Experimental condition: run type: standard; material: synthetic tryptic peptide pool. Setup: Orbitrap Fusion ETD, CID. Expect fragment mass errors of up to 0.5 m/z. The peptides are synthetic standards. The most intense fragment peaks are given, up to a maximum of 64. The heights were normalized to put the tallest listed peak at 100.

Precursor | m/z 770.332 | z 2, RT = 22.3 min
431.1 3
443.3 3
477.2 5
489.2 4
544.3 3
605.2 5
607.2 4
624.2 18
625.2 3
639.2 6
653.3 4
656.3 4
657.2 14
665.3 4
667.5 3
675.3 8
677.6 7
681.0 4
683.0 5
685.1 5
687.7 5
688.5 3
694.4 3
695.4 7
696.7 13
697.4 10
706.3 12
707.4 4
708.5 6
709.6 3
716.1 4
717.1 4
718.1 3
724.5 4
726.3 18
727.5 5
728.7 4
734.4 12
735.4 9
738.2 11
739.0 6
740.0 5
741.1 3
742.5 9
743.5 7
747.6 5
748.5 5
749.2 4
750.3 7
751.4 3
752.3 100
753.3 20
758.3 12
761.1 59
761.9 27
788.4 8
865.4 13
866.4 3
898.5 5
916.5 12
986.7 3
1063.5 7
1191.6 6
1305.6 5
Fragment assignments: 477.2 is y4, 624.2 is y5 +M(+15.99), 752.3 is y6 +Q, 865.4 is y7 +L, 675.3 is b8, 788.4 is b9 +L, 916.5 is b10 +Q, 1063.5 is b11 +M(+15.99), 1191.6 is b12 +Q, 1305.6 is b13 +N, 607.2 is y5-17, 734.4 is y6-18, 443.3 is b6-18, 657.2 is b8-18, 898.5 is b10-18, 761.1 is p-18^2+, 625.2 is y5 isotope, 753.3 is y6 isotope, 866.4 is y7 isotope
Matches:
1. TGTGGSDVLQM(+15.99)QNSE, probability 90%
Elemental formula: C59H98N18O28S
Monoisotopic mass: 1538.6519 Da
Matched intensity: 52%
Backbone bonds with an ion: 6 of 14
Measured neutral mass: 1538.649 Da
Order not shown by the fragments: T1-V8, S14-E15